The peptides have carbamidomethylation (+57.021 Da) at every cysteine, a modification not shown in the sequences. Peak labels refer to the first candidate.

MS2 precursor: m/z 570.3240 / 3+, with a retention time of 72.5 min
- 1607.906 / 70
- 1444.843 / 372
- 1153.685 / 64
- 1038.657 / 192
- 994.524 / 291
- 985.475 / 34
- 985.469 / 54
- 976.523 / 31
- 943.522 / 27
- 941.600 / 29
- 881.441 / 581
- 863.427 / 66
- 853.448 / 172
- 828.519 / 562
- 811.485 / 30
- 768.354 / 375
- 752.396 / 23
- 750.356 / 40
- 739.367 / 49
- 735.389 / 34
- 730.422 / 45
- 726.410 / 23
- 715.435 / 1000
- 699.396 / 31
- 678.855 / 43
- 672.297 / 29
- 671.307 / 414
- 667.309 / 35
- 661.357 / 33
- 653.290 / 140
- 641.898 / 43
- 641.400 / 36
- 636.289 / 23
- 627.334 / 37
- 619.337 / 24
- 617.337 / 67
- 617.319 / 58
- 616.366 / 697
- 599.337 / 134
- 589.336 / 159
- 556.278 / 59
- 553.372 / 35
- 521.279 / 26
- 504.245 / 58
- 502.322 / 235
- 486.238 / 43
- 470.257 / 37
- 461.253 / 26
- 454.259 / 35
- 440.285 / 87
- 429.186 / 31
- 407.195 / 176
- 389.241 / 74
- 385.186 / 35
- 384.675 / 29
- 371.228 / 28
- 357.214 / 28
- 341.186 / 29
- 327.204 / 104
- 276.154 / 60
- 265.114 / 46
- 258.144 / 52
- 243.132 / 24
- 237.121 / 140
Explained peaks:
m/z 276.15: y2 +EK
m/z 389.24: y3 +I
m/z 502.32: y4 +L
m/z 616.37: y5 +N
m/z 715.44: y6 +V
m/z 828.52: y7 +L
m/z 941.60: y8 +L
m/z 1038.66: y9 +P
m/z 1153.69: y10 +D
m/z 641.40: y11 2+ +K
m/z 1444.84: y12 +Y
m/z 1607.91: y13 +Y
m/z 556.28: b4
m/z 671.31: b5 +D
m/z 768.35: b6 +P
m/z 881.44: b7 +L
m/z 994.52: b8 +L
m/z 258.14: y2-H2O
m/z 371.23: y3-H2O
m/z 599.34: y5-NH3
m/z 811.49: y7-NH3
m/z 653.29: b5-H2O
m/z 750.36: b6-H2O
m/z 863.43: b7-H2O
m/z 976.52: b8-H2O
m/z 237.12: a2
m/z 853.45: a7
m/z 243.13: internal IE
m/z 327.20: internal LVN
m/z 407.20: internal YKD
m/z 440.29: internal LLVN
m/z 504.25: internal YKDP
m/z 641.90: y11 2+ iso1
Proposed sequence: TYYKDPLLVNLIEK
Chance of being right: 0.99
Other candidates: none in contention
PTMs: none
Elemental formula: C81H129N17O23
Theoretical neutral mass: 1707.9447 Da
Precursor error: +3.2 ppm
Explained intensity: 84%
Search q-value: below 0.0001
Neutral mass: 1707.950 Da
Order taken from the database: E13-K14

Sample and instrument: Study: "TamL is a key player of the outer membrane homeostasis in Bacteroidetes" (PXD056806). Sample organism: Flavobacterium johnsoniae. Digestion protease: trypsin. Run on timsTOF Pro.